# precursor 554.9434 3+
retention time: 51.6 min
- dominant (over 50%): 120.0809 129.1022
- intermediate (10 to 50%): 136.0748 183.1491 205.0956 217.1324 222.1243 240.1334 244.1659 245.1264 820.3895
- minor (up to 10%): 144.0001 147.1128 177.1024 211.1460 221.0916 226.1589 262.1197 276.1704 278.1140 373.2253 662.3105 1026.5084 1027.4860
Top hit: FGGYVLSQHETEAPK
Match confidence: probable, 90%
Calculated monoisotopic mass: 1661.8049 Da | Matched intensity: 61% | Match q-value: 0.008 | Source protein: Phosphoglucosamine mutase (glmM, Q97PP4) | Residues: 29-43 | Taxon: Streptococcus pneumoniae | Neutral mass: 1661.808 Da
Assigned peaks: {"147.1128": "y1 +K", "244.1659": "y2 +P", "205.0956": "b2 +FG", "262.1197": "b3 +G", "129.1022": "y1-H2O", "177.1024": "a2", "278.1140": "int. GGY", "120.0809": "Imm-F", "136.0748": "Imm-Y"}

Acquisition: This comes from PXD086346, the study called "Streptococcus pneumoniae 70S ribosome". This one is from Streptococcus pneumoniae TIGR4. The sample: strain: TIGR4; material: purified 70S ribosome; extract: in-gel trypsin digest, three gel slices. Digest: trypsin. MS instrument: Q Exactive HF.